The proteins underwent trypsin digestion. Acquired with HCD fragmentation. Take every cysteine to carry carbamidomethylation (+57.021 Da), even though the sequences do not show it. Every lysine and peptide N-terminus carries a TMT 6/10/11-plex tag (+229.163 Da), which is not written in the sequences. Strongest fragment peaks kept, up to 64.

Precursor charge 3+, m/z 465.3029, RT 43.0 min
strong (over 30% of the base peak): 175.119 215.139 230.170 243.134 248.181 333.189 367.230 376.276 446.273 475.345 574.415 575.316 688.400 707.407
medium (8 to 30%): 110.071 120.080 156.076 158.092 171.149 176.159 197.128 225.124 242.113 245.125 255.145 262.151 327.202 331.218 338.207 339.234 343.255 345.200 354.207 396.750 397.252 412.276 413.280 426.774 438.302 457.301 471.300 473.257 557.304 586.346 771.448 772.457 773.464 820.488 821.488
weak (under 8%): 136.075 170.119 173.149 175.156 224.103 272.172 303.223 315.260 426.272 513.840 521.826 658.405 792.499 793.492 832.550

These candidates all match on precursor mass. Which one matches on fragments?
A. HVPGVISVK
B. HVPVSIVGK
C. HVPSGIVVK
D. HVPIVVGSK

HVPSGIVVK, option C.

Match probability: 95%
Peak identities: imm. H 110.071, internal PSG-H2O 224.103, intact tag 230.170, internal PSG 242.113, a1 339.234, b5-H2O++ 345.200, b5++ 354.207, b1 367.230, y1 376.276, a2 438.302, y2 475.345, y3 574.415, b5 707.407, a6 792.499, b6 820.488